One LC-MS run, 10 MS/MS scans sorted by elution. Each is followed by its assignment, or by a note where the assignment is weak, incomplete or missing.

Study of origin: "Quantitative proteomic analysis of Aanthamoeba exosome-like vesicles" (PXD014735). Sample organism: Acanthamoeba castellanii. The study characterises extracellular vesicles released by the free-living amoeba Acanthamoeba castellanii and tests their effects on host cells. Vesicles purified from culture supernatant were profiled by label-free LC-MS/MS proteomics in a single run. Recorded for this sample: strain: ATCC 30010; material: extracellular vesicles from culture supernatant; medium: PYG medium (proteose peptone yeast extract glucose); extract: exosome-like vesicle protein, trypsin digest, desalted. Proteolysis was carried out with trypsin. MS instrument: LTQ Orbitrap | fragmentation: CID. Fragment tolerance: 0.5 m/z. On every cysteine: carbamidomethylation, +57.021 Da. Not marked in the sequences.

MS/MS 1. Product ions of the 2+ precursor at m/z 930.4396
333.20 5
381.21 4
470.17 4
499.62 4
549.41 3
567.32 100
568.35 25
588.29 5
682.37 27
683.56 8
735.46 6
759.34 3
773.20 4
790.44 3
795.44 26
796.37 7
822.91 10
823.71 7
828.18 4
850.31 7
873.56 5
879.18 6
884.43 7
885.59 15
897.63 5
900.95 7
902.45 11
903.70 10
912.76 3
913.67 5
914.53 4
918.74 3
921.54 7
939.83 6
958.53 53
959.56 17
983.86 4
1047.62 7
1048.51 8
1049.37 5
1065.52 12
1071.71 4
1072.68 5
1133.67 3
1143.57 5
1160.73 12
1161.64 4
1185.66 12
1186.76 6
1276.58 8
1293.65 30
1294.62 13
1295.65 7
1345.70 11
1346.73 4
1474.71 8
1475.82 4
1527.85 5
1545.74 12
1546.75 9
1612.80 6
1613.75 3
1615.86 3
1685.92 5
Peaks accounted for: {"333.20": "y(3)", "470.17": "y(4)", "567.32": "y(5)", "682.37": "y(6)", "795.44": "y(7)", "958.53": "y(8)", "1071.71": "y(9)", "1185.66": "y(10)", "1345.70": "y(11)", "1474.71": "y(12)", "1545.74": "y(13)", "822.91": "y(14)^2", "873.56": "y(15)^2", "902.45": "b(8)", "1065.52": "b(9)", "1293.65": "b(11)", "1685.92": "b(15)", "549.41": "y(5)-H2O", "884.43": "b(8)-H2O", "1047.62": "b(9)-H2O", "1048.51": "b(9)-NH3", "1160.73": "b(10)-H2O", "1276.58": "b(11)-NH3", "921.54": "precursor-H2O^2", "568.35": "y(5) isotope", "683.56": "y(6) isotope", "796.37": "y(7) isotope", "959.56": "y(8) isotope", "1049.37": "b(9)-NH3 isotope", "1186.76": "y(10) isotope", "1294.62": "b(11) isotope", "1346.73": "y(11) isotope", "1475.82": "y(12) isotope", "1546.75": "y(13) isotope"}
Leading candidate: NTVAECNIYLDPHSAR
Probability correct: 0.99
Bonds covered: 14 of 15
Source protein: Inosineuridine preferring nucleoside hydrolase family protein (ACA1_101060, L8GG65)
Residues: 195-210
Protein's organism: Acanthamoeba castellanii
Cleavage: one end was not made by the enzyme
Residues the ladder does not order: S14-A15

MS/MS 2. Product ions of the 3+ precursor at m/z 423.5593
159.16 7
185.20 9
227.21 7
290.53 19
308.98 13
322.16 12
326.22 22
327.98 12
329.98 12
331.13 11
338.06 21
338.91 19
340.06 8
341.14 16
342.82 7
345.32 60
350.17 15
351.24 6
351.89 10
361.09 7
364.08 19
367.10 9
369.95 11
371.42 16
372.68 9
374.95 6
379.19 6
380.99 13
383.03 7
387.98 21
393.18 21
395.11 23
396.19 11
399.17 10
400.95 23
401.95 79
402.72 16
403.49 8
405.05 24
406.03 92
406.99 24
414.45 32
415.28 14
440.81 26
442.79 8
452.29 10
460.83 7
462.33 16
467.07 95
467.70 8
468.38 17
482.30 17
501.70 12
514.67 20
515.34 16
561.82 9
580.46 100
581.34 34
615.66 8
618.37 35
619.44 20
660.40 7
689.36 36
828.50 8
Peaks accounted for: {"338.06": "y(2)", "467.07": "y(3)", "580.46": "y(4)", "326.22": "y(5)^2", "618.37": "b(5)", "689.36": "b(6)", "345.32": "b(6)^2", "401.95": "b(7)^2", "581.34": "y(4) isotope"}
Leading candidate: KNLDFALEYR
Probability correct: 0.45

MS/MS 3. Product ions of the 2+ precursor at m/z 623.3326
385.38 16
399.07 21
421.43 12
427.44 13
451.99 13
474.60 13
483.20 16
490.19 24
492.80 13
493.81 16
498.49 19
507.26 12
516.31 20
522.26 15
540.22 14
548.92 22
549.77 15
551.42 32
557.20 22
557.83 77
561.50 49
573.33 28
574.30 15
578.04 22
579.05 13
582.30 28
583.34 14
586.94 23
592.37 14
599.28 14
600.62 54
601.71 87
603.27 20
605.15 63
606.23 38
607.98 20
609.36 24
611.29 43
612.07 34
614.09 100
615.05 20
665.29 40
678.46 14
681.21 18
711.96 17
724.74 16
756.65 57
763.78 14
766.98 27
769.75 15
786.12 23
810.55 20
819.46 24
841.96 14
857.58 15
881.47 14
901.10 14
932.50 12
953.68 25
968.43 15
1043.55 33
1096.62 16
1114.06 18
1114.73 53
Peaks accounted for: {"490.19": "y(5)", "819.46": "y(8)", "427.44": "b(4)", "498.49": "b(5)", "756.65": "b(7)", "857.58": "b(8)", "1043.55": "b(10)", "1114.73": "b(11)", "609.36": "b(6)-H2O", "1096.62": "b(11)-H2O", "614.09": "precursor-H2O^2"}
Leading candidate: IVLTAEETEGAL
Probability correct: 0.99
Bonds covered: 6 of 11
Source protein: Leucine-binding protein domain-containing protein (ACA1_279470, L8H749)
Residues: 29-40
Protein's organism: Acanthamoeba castellanii
Cleavage: one end was not made by the enzyme
Residues the ladder does not order: I1-T4, E9-G10

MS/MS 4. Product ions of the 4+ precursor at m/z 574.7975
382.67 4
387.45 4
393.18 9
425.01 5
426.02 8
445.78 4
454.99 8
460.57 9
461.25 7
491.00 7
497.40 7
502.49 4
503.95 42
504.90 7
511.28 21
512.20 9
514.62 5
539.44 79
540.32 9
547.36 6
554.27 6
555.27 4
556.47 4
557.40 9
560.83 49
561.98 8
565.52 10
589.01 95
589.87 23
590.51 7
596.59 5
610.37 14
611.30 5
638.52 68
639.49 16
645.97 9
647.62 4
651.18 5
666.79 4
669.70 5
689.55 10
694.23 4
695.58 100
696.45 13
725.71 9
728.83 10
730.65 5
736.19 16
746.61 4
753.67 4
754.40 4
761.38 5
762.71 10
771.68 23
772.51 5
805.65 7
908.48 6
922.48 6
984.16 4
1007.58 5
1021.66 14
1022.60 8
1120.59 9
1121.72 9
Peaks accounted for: {"460.57": "y(8)^2", "503.95": "y(9)^2", "539.44": "y(10)^2", "589.01": "y(11)^2", "393.18": "y(11)^3", "638.52": "y(12)^2", "426.02": "y(12)^3", "730.65": "y(14)^2", "908.48": "b(9)", "1021.66": "b(10)", "511.28": "b(10)^2", "1120.59": "b(11)", "560.83": "b(11)^2", "610.37": "b(12)^2", "645.97": "b(13)^2", "689.55": "b(14)^2", "1022.60": "b(10) isotope"}
Leading candidate: LVDEHGADALVVASAGFTPDRR
Probability correct: 0.99
Bonds covered: 7 of 21
Source protein: Leucine-binding protein domain-containing protein (ACA1_279470, L8H749)
Residues: 435-456
Protein's organism: Acanthamoeba castellanii
Cleavage: one end was not made by the enzyme
Residues the ladder does not order: L1-D8, A15-R22

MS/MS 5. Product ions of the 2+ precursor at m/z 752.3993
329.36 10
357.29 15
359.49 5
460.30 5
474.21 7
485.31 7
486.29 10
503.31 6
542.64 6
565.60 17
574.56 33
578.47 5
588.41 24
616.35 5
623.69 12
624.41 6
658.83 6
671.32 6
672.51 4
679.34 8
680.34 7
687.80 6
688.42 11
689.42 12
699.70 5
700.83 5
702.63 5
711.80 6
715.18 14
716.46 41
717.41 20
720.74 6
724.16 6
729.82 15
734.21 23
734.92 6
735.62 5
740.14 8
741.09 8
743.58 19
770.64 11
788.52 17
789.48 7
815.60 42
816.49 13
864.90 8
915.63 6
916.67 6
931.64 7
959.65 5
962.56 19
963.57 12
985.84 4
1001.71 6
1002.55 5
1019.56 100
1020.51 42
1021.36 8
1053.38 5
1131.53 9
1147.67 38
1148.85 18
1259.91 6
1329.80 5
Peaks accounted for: {"474.21": "y(4)", "588.41": "y(5)", "716.46": "y(6)", "815.60": "y(7)", "962.56": "y(8)", "1019.56": "y(9)", "1147.67": "y(10)", "574.56": "y(10)^2", "357.29": "b(4)", "485.31": "b(5)", "689.42": "b(7)", "788.52": "b(8)", "1329.80": "b(13)", "1001.71": "y(9)-H2O", "565.60": "y(10)-H2O^2", "329.36": "a(4)", "743.58": "precursor-H2O^2", "717.41": "y(6) isotope", "789.48": "b(8) isotope", "816.49": "y(7) isotope", "963.57": "y(8) isotope", "1020.51": "y(9) isotope", "1148.85": "y(10) isotope"}
Leading candidate: SGLVQGFVQNDLAR
Probability correct: 0.99
Bonds covered: 8 of 13
Source protein: Carboxylic ester hydrolase (ACA1_183640, L8H9L6)
Residues: 37-50
Protein's organism: Acanthamoeba castellanii
Cleavage: one end was not made by the enzyme
Residues the ladder does not order: S1-V4, D11-A13

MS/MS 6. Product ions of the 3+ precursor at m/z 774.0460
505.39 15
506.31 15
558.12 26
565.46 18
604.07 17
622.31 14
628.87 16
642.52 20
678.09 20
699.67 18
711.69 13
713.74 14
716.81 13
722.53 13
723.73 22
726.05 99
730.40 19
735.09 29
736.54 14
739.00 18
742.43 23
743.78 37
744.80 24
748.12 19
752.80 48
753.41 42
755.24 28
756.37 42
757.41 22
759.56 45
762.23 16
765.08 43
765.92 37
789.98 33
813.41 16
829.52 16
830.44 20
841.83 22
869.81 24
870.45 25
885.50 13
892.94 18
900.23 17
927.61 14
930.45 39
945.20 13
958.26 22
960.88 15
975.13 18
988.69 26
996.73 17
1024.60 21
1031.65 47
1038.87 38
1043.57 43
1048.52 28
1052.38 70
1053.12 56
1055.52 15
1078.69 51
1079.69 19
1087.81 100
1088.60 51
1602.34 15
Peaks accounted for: {"789.98": "y(14)^2", "742.43": "b(7)", "870.45": "b(8)", "622.31": "b(11)^2", "723.73": "b(13)^2", "830.44": "b(15)^2", "1052.38": "b(19)^2", "1087.81": "b(20)^2", "1078.69": "b(20)-H2O^2"}
Leading candidate: LIEGSELKPYLDSVDEEGQAQ
Probability correct: 0.80

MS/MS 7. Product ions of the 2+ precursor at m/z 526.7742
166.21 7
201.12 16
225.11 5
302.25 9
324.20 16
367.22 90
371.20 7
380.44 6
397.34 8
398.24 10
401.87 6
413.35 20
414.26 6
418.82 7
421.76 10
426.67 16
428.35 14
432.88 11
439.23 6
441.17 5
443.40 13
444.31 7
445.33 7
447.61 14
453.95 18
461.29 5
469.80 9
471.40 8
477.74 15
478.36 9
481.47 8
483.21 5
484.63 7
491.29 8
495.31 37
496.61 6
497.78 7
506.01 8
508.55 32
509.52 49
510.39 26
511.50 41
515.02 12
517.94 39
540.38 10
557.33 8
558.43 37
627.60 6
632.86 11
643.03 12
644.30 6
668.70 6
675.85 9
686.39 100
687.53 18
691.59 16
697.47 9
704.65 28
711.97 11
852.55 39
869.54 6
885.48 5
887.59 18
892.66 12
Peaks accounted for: {"166.21": "y(1)", "367.22": "y(3)", "495.31": "y(4)", "852.55": "y(7)", "201.12": "b(2)", "445.33": "b(4)", "558.43": "b(5)", "686.39": "b(6)", "887.59": "b(8)", "540.38": "b(5)-H2O", "869.54": "b(8)-H2O", "517.94": "precursor-H2O^2", "687.53": "b(6) isotope"}
Leading candidate: TVPFLQSNF
Probability correct: 0.99
Bonds covered: 5 of 8
Source protein: Carboxylic ester hydrolase (ACA1_183640, L8H9L6)
Residues: 501-509
Protein's organism: Acanthamoeba castellanii
Cleavage: one end was not made by the enzyme
Residues the ladder does not order: T1-V2, P3-F4, S7-N8

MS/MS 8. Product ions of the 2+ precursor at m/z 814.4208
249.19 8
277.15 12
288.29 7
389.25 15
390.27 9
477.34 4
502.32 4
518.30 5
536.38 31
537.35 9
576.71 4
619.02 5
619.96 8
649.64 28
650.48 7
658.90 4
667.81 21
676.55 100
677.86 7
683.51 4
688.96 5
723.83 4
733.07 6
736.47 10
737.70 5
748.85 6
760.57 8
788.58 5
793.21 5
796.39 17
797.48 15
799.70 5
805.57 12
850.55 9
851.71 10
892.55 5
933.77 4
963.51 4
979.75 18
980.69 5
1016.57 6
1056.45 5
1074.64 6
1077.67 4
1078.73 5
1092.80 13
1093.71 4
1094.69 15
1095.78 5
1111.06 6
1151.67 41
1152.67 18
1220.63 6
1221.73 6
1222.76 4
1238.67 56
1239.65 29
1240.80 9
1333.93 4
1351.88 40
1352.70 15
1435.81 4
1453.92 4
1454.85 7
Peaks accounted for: {"288.29": "y(2)", "389.25": "y(3)", "536.38": "y(4)", "736.47": "y(6)", "850.55": "y(7)", "979.75": "y(8)", "1094.69": "y(9)", "1151.67": "y(10)", "1238.67": "y(11)", "619.96": "y(11)^2", "1351.88": "y(12)", "676.55": "y(12)^2", "733.07": "y(13)^2", "277.15": "b(2)", "477.34": "b(4)", "892.55": "b(8)", "1092.80": "b(10)", "1453.92": "b(13)", "518.30": "y(4)-H2O", "1077.67": "y(9)-NH3", "1220.63": "y(11)-H2O", "760.57": "b(7)-H2O", "1074.64": "b(10)-H2O", "1435.81": "b(13)-H2O", "249.19": "a(2)", "649.64": "y(5) or b(6)", "805.57": "precursor-H2O^2", "537.35": "y(4) isotope", "980.69": "y(8) isotope", "1093.71": "b(10) isotope", "1095.78": "y(9) isotope", "1152.67": "y(10) isotope", "1352.70": "y(12) isotope"}
Leading candidate: YILSGDENSLFTLR
Probability correct: 0.99
Bonds covered: 12 of 13
Source protein: Uncharacterized protein (ACA1_027500, L8H6C8)
Residues: 350-363
Protein's organism: Acanthamoeba castellanii
Cleavage: one end was not made by the enzyme
Residues the ladder does not order: S9-L10

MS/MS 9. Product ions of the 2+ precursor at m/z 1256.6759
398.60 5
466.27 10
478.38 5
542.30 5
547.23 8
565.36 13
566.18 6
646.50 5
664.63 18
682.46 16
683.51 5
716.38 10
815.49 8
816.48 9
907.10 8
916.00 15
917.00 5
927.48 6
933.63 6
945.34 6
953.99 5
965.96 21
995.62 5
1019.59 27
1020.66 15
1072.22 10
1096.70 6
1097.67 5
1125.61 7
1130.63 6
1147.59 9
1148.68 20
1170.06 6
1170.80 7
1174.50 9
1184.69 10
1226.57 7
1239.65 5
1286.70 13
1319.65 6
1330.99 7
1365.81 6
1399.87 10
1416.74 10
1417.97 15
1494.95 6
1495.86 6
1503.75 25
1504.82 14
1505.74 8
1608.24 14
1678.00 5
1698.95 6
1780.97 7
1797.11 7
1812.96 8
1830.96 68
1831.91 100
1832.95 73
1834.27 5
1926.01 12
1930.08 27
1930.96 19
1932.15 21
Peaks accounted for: {"716.38": "y(6)", "815.49": "y(7)", "1019.59": "y(9)", "1147.59": "y(10)", "1416.74": "y(13)", "1503.75": "y(14)", "1830.96": "y(17)", "916.00": "y(17)^2", "1930.08": "y(18)", "965.96": "y(18)^2", "682.46": "b(7)", "1096.70": "b(11)", "1365.81": "b(14)", "1797.11": "b(18)", "1130.63": "y(10)-NH3", "1812.96": "y(17)-H2O", "907.10": "y(17)-H2O^2", "466.27": "b(5)-H2O", "565.36": "b(6)-H2O", "1125.61": "a(12)", "566.18": "b(6)-H2O isotope", "683.51": "b(7) isotope", "1020.66": "y(9) isotope", "1504.82": "y(14) isotope", "1930.96": "y(18) isotope"}
Leading candidate: SSPVLVVPTESGLVQGFVQNDLAR
Probability correct: 0.90
Bonds covered: 8 of 23
Source protein: Carboxylic ester hydrolase (ACA1_183640, L8H9L6)
Residues: 27-50
Protein's organism: Acanthamoeba castellanii
Cleavage: one end was not made by the enzyme
Residues the ladder does not order: S1-V6, P8-E10, G12-V14, G16-F17, Q19-R24

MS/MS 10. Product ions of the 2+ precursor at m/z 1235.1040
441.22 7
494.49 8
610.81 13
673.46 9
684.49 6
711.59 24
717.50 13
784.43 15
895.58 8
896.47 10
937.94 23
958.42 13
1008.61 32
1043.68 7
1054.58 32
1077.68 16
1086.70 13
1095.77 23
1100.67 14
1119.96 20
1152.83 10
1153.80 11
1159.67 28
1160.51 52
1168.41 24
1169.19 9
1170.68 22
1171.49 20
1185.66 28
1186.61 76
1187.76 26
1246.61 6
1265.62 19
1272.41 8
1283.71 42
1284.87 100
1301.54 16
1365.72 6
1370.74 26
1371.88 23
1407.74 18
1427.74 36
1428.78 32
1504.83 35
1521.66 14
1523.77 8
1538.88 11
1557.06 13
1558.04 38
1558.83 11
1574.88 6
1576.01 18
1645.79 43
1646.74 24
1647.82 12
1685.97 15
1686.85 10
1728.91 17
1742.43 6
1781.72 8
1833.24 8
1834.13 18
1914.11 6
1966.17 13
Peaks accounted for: {"784.43": "y(6)", "1186.61": "y(9)", "1427.74": "y(11)", "1574.88": "y(12)", "1645.79": "y(13)", "895.58": "b(9)", "1170.68": "b(11)", "1283.71": "b(12)", "1370.74": "b(13)", "1685.97": "b(15)", "896.47": "y(7)-NH3", "1914.11": "y(16)-H2O", "1538.88": "b(14)-H2O", "1187.76": "y(9) isotope", "1371.88": "b(13) isotope", "1428.78": "y(11) isotope", "1646.74": "y(13) isotope", "1686.85": "b(15) isotope"}
Leading candidate: LVPLDATNAFQLSWEFLNEFD
Probability correct: 0.90
Bonds covered: 7 of 20
Source protein: Inosineuridine preferring nucleoside hydrolase family protein (ACA1_101060, L8GG65)
Residues: 221-241
Protein's organism: Acanthamoeba castellanii
Cleavage: one end was not made by the enzyme
Residues the ladder does not order: L1-N8, W14-E15, F16-D21